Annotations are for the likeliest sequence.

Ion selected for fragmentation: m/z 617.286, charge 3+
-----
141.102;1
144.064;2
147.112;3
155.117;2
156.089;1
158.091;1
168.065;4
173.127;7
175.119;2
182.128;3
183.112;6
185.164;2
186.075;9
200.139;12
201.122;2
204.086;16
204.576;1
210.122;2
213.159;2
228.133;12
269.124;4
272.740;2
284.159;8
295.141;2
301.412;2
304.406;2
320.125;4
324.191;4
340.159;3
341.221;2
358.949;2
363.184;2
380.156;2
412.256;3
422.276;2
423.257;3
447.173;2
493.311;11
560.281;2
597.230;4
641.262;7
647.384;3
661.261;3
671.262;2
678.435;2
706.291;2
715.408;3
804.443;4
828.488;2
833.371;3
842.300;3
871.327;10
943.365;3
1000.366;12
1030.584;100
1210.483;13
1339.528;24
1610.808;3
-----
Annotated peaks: 147.11 y1 +K, 363.18 y3 +SE, 842.30 y5 +AC[Glutathione], 943.37 y6 +T, 1000.37 y7 +G, 1339.53 y11, 228.13 b2 +QV, 341.22 b3 +L, 661.26 y11-H2O^2, 210.12 b2-H2O, 324.19 b3-NH3, 422.28 b4-H2O, 423.26 b4-NH3, 493.31 b5-H2O, 647.38 b7-H2O, 200.14 a2, 269.12 int(PGN), 340.16 int(APGN)
Candidates, best first:
1. QVLVAPGNAGTAC[Glutathione]SEK: very likely, 85%
Calculated mass: 1848.8346 Da | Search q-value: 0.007 | Protein: Trifunctional purine biosynthetic protein adenosine-3 (GART, P22102) | Protein positions: 29-44

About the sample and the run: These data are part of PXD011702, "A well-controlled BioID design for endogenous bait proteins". The specimen is from Homo sapiens. Experimental condition: strain: HCT116; material: cells; treatment: doxorubicin and biotin; dose: doxorubicin 1 µM; biotin 50 µM; time: 24 h; medium: McCoy's 5A with dialyzed FBS; extract: streptavidin enrichment of biotinylated proteins. The digestion used trypsin. What were the spectra measured on? Q Exactive. Peaks come from MaxQuant's processed lists, in which most multiply charged fragments are given as 1+.